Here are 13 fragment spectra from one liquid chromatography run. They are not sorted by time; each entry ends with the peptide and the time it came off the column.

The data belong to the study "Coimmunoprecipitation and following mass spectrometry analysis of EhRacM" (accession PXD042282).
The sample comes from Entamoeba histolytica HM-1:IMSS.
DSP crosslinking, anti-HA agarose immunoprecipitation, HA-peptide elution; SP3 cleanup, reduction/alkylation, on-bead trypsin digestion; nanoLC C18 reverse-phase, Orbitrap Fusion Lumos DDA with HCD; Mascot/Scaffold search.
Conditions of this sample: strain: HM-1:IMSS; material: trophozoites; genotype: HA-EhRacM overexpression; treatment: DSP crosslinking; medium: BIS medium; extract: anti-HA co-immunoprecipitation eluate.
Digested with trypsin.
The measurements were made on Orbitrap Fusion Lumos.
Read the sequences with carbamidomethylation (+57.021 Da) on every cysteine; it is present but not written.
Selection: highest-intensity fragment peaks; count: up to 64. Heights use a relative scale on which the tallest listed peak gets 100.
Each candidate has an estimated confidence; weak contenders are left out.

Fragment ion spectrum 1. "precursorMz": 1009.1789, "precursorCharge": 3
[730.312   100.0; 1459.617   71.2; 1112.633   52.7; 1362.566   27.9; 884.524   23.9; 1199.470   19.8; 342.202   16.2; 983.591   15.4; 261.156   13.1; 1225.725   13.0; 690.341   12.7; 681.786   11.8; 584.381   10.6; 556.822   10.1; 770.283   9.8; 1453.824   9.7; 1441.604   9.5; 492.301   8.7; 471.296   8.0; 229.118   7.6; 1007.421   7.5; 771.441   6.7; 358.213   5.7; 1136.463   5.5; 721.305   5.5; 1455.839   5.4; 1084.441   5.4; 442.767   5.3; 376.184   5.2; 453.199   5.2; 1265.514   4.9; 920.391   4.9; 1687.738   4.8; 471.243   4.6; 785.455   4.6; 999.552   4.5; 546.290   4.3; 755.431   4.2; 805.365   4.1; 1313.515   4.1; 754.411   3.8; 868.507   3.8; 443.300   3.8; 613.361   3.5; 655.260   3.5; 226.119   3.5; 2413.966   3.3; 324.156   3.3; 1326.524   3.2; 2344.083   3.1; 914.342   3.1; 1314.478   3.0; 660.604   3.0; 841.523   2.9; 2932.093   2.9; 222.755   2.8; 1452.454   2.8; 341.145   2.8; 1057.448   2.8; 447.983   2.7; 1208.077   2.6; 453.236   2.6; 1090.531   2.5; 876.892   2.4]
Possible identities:
#1 LPFLISNVVEILDLPPEESDDGSGLDNK 98%
Fragment annotation: 730.31 = y14^2+, 1459.62 = y14, 1112.63 = b10, 1362.57 = y13, 884.52 = b8, 342.20 = internal VEI, 983.59 = b9, 261.16 = y2, 1225.73 = b11, 690.34 = y7, 681.79 = y13^2+, 584.38 = b5, 1453.82 = b13, 1441.60 = y14-H2O, 471.30 = b4, 229.12 = internal VE, 1007.42 = y10, 358.21 = b3, 1136.46 = y11, 721.31 = y14-H2O^2+, 376.18 = y3, 453.20 = internal PPEE, 1265.51 = y12, 920.39 = y9, 1687.74 = y16, 471.24 = internal EILD, 785.46 = b7, 546.29 = y5, 805.37 = y8, 443.30 = a4, 655.26 = internal PPEESD, 324.16 = internal PPE
RT (min): 92.8

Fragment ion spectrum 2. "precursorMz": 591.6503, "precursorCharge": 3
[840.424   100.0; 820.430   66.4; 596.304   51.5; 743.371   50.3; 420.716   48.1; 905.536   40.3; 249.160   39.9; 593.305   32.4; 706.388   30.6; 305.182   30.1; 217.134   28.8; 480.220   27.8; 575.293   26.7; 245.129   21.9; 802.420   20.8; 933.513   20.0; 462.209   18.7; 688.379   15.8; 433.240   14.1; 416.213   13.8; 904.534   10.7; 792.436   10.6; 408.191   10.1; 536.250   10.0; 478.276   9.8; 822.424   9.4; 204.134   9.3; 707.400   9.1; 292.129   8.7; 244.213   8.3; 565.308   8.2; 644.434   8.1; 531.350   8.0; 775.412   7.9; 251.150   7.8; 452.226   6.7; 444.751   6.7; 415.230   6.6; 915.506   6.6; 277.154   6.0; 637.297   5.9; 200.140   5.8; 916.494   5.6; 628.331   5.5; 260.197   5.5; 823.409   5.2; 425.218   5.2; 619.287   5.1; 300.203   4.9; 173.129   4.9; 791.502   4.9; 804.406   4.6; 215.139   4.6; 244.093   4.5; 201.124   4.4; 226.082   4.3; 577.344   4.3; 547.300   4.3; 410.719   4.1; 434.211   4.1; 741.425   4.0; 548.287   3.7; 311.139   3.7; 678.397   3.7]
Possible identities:
#1 ENVHLLNLPFYQTGK 99%
Fragment annotation: 840.42 = y7, 820.43 = b7, 596.30 = y5, 743.37 = y6, 420.72 = y7^2+, 593.31 = b5, 706.39 = b6, 305.18 = y3, 217.13 = internal PF-CO, 480.22 = b4, 575.29 = b5-H2O, 245.13 = internal PF, 802.42 = b7-H2O, 933.51 = b8, 462.21 = b4-H2O, 688.38 = b6-H2O, 433.24 = y4, 416.21 = y4-NH3, 792.44 = a7, 408.19 = internal PFY, 536.25 = internal PFYQ, 478.28 = internal HLLN, 204.13 = y2, 292.13 = internal YQ, 565.31 = a5, 251.15 = internal HL, 452.23 = a4, 415.23 = y4-H2O, 915.51 = b8-H2O, 637.30 = internal PFYQT, 916.49 = b8-NH3, 244.09 = b2, 226.08 = b2-H2O, 410.72 = b7^2+, 311.14 = internal FY, 678.40 = a6
RT (min): 70.5

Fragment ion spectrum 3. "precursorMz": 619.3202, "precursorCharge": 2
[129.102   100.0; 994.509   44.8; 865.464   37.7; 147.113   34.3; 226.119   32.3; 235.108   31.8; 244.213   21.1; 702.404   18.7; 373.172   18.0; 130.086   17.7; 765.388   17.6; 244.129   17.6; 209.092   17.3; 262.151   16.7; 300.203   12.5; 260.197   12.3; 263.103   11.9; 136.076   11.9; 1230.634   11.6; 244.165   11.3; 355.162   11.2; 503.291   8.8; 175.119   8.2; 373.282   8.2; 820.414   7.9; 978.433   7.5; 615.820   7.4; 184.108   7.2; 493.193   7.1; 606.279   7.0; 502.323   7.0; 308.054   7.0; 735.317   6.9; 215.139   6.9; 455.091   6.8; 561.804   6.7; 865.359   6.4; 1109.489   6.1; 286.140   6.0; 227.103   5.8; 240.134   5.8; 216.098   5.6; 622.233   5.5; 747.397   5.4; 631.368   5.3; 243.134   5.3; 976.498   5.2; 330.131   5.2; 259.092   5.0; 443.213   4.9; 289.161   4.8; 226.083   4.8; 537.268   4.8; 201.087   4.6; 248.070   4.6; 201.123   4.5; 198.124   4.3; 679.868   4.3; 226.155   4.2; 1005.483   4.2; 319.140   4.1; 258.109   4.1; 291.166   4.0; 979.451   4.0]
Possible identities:
#1 DKEYAEELIK 99%
Fragment annotation: 129.10 = y1-H2O, 994.51 = y8, 865.46 = y7, 147.11 = y1, 226.12 = b2-H2O, 235.11 = internal YA, 702.40 = y6, 373.17 = b3, 130.09 = y1-NH3, 244.13 = b2, 260.20 = y2, 136.08 = imm Y, 355.16 = b3-H2O, 373.28 = y3, 978.43 = b8, 493.19 = internal EYAE, 502.32 = y4, 215.14 = internal EL-CO, 561.80 = y9^2+, 865.36 = b7, 227.10 = b2-NH3, 631.37 = y5, 243.13 = internal EL, 976.50 = y8-H2O, 330.13 = internal AEE, 259.09 = internal EE, 443.21 = internal AEEL, 201.09 = internal AE
RT (min): 46.9

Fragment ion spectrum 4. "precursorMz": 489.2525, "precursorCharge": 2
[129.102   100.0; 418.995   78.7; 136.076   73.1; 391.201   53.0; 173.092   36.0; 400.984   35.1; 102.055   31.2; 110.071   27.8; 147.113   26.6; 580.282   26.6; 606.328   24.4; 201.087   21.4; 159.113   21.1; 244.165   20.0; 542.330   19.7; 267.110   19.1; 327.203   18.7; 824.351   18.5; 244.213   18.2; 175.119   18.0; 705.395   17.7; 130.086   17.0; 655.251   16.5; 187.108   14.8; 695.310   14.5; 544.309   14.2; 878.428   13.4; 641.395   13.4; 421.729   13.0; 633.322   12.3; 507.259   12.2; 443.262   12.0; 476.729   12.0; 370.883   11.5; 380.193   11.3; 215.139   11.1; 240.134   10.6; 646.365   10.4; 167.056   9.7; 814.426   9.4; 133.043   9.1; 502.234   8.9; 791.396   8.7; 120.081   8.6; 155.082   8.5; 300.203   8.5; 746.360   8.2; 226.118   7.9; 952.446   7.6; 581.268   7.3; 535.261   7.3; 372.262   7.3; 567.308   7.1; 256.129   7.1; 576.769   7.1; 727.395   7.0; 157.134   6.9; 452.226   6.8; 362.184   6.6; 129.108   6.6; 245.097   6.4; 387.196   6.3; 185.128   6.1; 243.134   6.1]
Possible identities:
#1 VSSALEPM[+15.9949]K 99%
Fragment annotation: 129.10 = y1-H2O, 391.20 = y3, 102.06 = imm E, 147.11 = y1, 159.11 = a2, 327.20 = y3-CH4SO, 130.09 = y1-NH3, 187.11 = b2, 878.43 = y8, 633.32 = y5, 814.43 = y8-CH4SO, 502.23 = y4-H2O, 791.40 = y7, 256.13 = b3-H2O, 727.40 = y7-CH4SO, 387.20 = y7-H2O^2+
Probably co-isolated: HEICDYTGDKPK (3+), giving 244.17 = y2, 267.11 = b2, 372.26 = y3, 380.19 = b3, 544.31 = y5, 655.25 = b5
RT (min): 28.5

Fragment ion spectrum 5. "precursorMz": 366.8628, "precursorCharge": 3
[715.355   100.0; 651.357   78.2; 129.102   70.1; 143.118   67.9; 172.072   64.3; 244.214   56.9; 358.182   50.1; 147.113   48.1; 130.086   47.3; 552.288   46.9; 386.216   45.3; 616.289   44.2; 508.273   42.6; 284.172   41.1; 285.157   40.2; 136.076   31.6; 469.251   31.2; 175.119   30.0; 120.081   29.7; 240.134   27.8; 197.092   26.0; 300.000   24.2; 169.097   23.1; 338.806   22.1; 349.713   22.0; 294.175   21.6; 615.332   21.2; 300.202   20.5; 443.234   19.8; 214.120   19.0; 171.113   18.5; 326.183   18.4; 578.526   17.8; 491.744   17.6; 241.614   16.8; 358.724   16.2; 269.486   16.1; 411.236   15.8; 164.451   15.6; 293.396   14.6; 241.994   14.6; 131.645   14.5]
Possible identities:
#1 VNGIVM[+15.9949]NAHK 99%
Fragment annotation: 715.36 = y6, 651.36 = y6-CH4SO, 129.10 = y1-H2O, 358.18 = y6^2+, 147.11 = y1, 130.09 = y1-NH3, 552.29 = y5-CH4SO, 616.29 = y5, 284.17 = y2, 285.16 = internal NGI, 469.25 = y4, 197.09 = b2-NH3, 443.23 = y8^2+, 214.12 = b2, 326.18 = y6-CH4SO^2+, 491.74 = y9-NH3^2+, 411.24 = y8-CH4SO^2+
RT (min): 22.1

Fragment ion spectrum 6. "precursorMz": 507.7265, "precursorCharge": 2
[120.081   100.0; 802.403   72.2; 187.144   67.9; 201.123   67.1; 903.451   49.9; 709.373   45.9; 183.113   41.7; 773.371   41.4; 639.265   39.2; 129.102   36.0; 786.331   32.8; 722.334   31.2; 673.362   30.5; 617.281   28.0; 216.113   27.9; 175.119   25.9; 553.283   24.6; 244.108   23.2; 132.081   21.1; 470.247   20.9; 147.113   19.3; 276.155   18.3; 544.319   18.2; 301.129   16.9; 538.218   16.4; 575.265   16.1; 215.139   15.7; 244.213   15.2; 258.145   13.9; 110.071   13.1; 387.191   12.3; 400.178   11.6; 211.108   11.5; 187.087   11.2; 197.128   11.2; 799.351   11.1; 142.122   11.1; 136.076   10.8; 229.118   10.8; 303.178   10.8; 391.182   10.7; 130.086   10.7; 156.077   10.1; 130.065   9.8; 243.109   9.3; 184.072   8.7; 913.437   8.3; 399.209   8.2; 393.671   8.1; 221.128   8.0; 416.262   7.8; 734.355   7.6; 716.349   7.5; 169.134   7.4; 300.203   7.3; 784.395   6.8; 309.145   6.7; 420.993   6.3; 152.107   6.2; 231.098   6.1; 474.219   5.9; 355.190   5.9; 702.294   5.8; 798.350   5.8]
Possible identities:
#1 EVFTM[+15.9949]DEK 99%
Fragment annotation: 120.08 = imm F, 201.12 = a2, 639.27 = y5, 129.10 = y1-H2O, 786.33 = y6, 722.33 = y6-CH4SO, 147.11 = y1, 276.16 = y2, 538.22 = y4, 575.27 = y5-CH4SO, 258.15 = y2-H2O, 211.11 = b2-H2O, 229.12 = b2, 391.18 = y3, 130.09 = y1-NH3, 393.67 = y6^2+, 474.22 = y4-CH4SO
RT (min): 30.8

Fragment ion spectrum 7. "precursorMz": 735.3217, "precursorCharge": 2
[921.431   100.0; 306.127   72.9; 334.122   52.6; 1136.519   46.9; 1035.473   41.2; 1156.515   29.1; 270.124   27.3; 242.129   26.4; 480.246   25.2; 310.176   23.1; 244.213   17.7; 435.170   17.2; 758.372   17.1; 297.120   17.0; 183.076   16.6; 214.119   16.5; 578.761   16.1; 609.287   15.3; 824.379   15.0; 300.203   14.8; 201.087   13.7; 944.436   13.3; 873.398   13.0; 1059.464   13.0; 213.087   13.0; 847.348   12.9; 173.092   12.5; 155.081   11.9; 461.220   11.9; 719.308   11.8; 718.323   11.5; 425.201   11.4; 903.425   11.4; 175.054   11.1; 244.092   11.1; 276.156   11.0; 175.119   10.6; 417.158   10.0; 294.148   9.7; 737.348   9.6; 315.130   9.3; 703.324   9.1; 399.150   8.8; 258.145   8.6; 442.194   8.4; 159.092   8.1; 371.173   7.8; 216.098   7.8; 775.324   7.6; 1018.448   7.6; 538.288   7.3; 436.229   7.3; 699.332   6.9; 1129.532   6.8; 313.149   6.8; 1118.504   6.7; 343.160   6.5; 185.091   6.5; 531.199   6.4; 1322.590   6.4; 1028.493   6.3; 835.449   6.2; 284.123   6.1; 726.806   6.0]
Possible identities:
#1 M[+15.9949]WTNPSQEGFEK 99%
Fragment annotation: 921.43 = y8, 306.13 = a2, 334.12 = b2, 1136.52 = y10, 1035.47 = y9, 270.12 = b2-CH4SO, 480.25 = y4, 435.17 = b3, 297.12 = internal QEG-H2O, 609.29 = y5, 824.38 = y7, 461.22 = y8^2+, 903.43 = y8-H2O, 276.16 = y2, 417.16 = b3-H2O, 737.35 = y6, 315.13 = internal QEG, 703.32 = parent-CH4SO^2+, 258.15 = y2-H2O, 442.19 = internal PSQE, 159.09 = imm W, 371.17 = b3-CH4SO, 216.10 = internal TN, 1018.45 = y9-NH3, 313.15 = internal TNP, 1118.50 = y10-H2O, 185.09 = internal PS, 531.20 = b4-H2O, 1322.59 = y11, 726.81 = parent-NH3^2+
RT (min): 47.4

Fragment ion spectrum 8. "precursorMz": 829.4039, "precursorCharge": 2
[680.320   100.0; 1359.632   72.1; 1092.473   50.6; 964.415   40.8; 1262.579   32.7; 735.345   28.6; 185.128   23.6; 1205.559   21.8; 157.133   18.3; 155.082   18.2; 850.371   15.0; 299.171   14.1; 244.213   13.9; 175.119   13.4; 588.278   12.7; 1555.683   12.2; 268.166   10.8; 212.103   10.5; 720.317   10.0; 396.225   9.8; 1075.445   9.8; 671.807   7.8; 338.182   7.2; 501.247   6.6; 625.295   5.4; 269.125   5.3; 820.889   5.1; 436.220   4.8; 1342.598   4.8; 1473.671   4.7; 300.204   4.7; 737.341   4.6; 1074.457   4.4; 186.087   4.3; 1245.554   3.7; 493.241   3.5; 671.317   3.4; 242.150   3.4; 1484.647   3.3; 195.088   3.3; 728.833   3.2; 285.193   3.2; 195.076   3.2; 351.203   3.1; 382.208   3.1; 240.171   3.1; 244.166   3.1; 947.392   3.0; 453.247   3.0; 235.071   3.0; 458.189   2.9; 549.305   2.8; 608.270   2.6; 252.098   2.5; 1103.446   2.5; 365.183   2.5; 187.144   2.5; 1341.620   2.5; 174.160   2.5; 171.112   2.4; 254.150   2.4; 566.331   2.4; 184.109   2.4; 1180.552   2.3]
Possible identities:
#1 LANPGLQNDFSYYR 99%
Fragment annotation: 680.32 = y11^2+, 1359.63 = y11, 1092.47 = y8, 964.42 = y7, 1262.58 = y10, 735.35 = y5, 185.13 = b2, 1205.56 = y9, 157.13 = a2, 155.08 = internal PG, 850.37 = y6, 299.17 = b3, 175.12 = y1, 588.28 = y4, 268.17 = internal PGL, 212.10 = internal NP, 396.23 = b4, 1075.45 = y8-NH3, 671.81 = y11-NH3^2+, 338.18 = y2, 501.25 = y3, 625.30 = internal PGLQND, 269.13 = internal NPG, 820.89 = parent-NH3^2+, 436.22 = b5-NH3, 1342.60 = y11-NH3, 1473.67 = y12, 737.34 = y12^2+, 1074.46 = y8-H2O, 186.09 = internal AN, 1245.55 = y10-NH3, 671.32 = y11-H2O^2+, 242.15 = internal LQ, 728.83 = y12-NH3^2+, 382.21 = internal NPGL, 947.39 = y7-NH3, 453.25 = b5, 549.31 = b6-NH3, 1341.62 = y11-H2O, 171.11 = internal GL, 566.33 = b6, 184.11 = internal NP-CO
RT (min): 62.4

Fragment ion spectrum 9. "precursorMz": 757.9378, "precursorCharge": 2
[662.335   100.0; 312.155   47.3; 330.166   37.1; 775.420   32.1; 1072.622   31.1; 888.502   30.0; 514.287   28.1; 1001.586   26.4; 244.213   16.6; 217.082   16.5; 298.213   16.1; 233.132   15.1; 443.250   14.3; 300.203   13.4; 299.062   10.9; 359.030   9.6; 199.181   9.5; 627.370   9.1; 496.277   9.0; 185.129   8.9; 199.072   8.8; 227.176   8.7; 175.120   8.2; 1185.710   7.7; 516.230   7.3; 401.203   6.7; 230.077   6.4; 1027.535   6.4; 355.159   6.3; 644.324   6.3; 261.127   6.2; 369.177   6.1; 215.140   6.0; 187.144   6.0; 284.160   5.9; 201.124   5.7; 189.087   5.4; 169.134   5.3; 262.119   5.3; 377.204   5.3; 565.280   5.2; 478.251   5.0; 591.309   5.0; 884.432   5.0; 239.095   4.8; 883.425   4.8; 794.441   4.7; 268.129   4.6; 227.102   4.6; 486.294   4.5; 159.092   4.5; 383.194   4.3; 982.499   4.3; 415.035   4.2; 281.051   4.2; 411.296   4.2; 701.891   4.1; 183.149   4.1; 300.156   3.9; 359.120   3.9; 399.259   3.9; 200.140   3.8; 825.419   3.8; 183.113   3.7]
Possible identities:
#1 DTLLAIIIPSTTEK 99%
Fragment annotation: 662.34 = y6, 312.16 = b3-H2O, 330.17 = b3, 775.42 = y7, 1072.62 = y10, 888.50 = y8, 514.29 = b5, 1001.59 = y9, 217.08 = b2, 298.21 = internal LLA, 443.25 = b4, 199.18 = internal LL-CO, 627.37 = b6, 496.28 = b5-H2O, 185.13 = internal LA, 199.07 = b2-H2O, 227.18 = internal LL, 1185.71 = y11, 516.23 = internal PSTTE, 644.32 = y6-H2O, 215.14 = internal TL, 187.14 = internal TL-CO, 189.09 = a2, 377.20 = y3, 565.28 = y5, 478.25 = y4, 486.29 = a5, 411.30 = internal LLAI, 399.26 = internal TLLA
RT (min): 84.2

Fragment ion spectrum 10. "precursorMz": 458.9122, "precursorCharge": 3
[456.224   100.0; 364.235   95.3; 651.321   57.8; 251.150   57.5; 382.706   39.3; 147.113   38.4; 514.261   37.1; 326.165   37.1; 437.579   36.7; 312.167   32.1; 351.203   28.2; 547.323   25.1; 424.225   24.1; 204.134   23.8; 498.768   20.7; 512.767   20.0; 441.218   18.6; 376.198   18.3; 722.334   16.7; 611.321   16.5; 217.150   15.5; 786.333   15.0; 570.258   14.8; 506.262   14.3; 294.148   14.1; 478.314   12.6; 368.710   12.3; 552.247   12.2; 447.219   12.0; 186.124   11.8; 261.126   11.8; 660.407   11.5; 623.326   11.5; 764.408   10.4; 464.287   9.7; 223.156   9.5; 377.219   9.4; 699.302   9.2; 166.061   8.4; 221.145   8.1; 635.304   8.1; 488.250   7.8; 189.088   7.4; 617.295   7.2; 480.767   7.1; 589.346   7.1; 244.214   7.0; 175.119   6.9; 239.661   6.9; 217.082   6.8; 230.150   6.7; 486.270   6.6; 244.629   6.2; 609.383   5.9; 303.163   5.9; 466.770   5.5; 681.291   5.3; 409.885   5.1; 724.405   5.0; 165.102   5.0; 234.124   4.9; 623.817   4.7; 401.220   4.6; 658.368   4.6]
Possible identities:
#1 ERVEHLM[+15.9949]IFGK 98%
Fragment annotation: 456.22 = b7^2+, 651.32 = b5, 382.71 = b6^2+, 147.11 = y1, 514.26 = b4, 326.17 = b5^2+, 437.58 = parent-CH4SO^3+, 351.20 = y3, 547.32 = y5-CH4SO, 204.13 = y2, 512.77 = b8^2+, 611.32 = y5, 447.22 = b7-H2O^2+, 186.12 = y2-H2O, 660.41 = y6-CH4SO, 623.33 = a5, 764.41 = b6, 464.29 = y4, 486.27 = a4, 724.41 = y6
Probably co-isolated: LHLPQSEEFM[+15.9949]K (3+), giving 251.15 = b2, 294.15 = y2, 364.24 = b3, 441.22 = y3, 570.26 = y4, 589.35 = b5, 699.30 = y5, 786.33 = y6
RT (min): 47.7

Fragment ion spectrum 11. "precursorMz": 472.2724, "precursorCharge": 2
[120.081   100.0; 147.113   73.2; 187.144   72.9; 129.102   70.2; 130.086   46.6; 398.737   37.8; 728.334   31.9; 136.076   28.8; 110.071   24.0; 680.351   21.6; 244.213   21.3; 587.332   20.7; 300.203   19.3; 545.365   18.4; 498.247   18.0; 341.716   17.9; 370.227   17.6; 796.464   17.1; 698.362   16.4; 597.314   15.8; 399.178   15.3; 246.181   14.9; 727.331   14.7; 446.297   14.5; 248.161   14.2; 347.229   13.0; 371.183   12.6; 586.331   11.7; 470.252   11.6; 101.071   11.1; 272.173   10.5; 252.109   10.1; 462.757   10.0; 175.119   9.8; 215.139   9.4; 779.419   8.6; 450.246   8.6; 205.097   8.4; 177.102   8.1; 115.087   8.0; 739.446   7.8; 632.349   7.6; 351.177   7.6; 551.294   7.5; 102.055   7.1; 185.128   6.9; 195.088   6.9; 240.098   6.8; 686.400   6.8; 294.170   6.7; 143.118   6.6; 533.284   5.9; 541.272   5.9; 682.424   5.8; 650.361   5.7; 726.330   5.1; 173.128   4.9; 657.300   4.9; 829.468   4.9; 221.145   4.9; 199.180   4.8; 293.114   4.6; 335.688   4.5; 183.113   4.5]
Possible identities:
#1 FGGHVVTVK 99%
Fragment annotation: 120.08 = imm F, 147.11 = y1, 129.10 = y1-H2O, 130.09 = y1-NH3, 398.74 = y8^2+, 110.07 = imm H, 680.35 = b7-H2O, 545.37 = y5, 498.25 = b5, 341.72 = y6^2+, 370.23 = y7^2+, 796.46 = y8, 698.36 = b7, 597.31 = b6, 399.18 = b4, 246.18 = y2, 446.30 = y4, 347.23 = y3, 371.18 = a4, 470.25 = a5, 252.11 = internal GGH, 215.14 = y4-NH3^2+, 779.42 = b8-H2O, 205.10 = b2, 177.10 = a2, 739.45 = y7, 351.18 = internal GGHV, 195.09 = internal GH, 682.42 = y6
RT (min): 31.9

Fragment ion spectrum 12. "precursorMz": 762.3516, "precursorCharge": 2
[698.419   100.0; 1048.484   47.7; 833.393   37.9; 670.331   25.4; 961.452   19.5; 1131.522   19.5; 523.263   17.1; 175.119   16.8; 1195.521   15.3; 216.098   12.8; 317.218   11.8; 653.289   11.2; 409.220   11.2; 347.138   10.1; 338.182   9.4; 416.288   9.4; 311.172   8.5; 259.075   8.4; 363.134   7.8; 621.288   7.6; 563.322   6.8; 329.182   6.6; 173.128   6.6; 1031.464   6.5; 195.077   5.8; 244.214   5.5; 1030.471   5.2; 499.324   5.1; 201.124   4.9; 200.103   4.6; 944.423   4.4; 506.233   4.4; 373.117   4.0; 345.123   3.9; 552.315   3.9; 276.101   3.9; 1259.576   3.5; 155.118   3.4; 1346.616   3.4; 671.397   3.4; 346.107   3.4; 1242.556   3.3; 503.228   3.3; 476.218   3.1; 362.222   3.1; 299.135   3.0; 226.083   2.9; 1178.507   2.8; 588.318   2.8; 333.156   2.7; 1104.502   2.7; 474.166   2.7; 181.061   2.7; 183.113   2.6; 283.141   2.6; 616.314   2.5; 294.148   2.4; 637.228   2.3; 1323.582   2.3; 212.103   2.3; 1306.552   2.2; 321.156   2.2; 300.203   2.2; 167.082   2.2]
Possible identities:
#1 LSQM[+15.9949]SQYFNAYR 99%
Fragment annotation: 1048.48 = y8, 833.39 = y6, 670.33 = y5, 961.45 = y7, 1131.52 = y9-CH4SO, 523.26 = y4, 175.12 = y1, 1195.52 = y9, 216.10 = internal SQ, 653.29 = y10-H2O^2+, 409.22 = y3, 338.18 = y2, 311.17 = b3-H2O, 363.13 = internal SQM[+15.9949], 329.18 = b3, 173.13 = a2, 1031.46 = y8-NH3, 1030.47 = y8-H2O, 201.12 = b2, 944.42 = y7-NH3, 506.23 = y4-NH3, 345.12 = internal SQM[+15.9949]-H2O, 276.10 = internal QM[+15.9949], 1259.58 = y10-CH4SO, 1346.62 = y11-CH4SO, 476.22 = b4, 333.16 = internal FNA, 183.11 = b2-H2O, 1323.58 = y10, 1306.55 = y10-NH3, 321.16 = y2-NH3
RT (min): 51.5

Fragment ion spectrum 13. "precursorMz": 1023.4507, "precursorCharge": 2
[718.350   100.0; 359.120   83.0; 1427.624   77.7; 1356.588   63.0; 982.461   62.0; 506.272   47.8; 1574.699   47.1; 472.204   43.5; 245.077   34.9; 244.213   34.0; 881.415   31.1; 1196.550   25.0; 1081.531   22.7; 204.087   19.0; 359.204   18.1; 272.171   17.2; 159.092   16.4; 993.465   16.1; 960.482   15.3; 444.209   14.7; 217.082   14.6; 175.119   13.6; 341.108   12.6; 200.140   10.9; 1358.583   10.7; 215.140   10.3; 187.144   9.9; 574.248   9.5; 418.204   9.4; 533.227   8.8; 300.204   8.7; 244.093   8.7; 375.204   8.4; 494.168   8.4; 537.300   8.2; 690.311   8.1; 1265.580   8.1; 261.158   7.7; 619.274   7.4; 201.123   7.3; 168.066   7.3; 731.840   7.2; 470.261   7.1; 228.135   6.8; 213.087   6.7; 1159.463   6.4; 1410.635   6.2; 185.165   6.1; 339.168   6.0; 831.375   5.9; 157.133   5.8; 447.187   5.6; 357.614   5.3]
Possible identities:
#1 DENLFACDVTYPDFSPR 99%
Fragment annotation: 718.35 = y6, 359.12 = b3, 1427.62 = y12, 1356.59 = y11, 982.46 = y8, 506.27 = y4, 1574.70 = y13, 472.20 = b4, 245.08 = b2, 881.42 = y7, 1196.55 = y10, 1081.53 = y9, 359.20 = y3, 272.17 = y2, 444.21 = a4, 217.08 = a2, 175.12 = y1, 341.11 = b3-H2O, 200.14 = internal NL-CO, 244.09 = internal EN, 375.20 = internal NLF, 494.17 = internal FACD, 690.31 = b6, 261.16 = internal LF, 619.27 = b5, 201.12 = internal VT, 228.14 = internal NL, 213.09 = internal PD, 447.19 = internal PDFS
RT (min): 75.6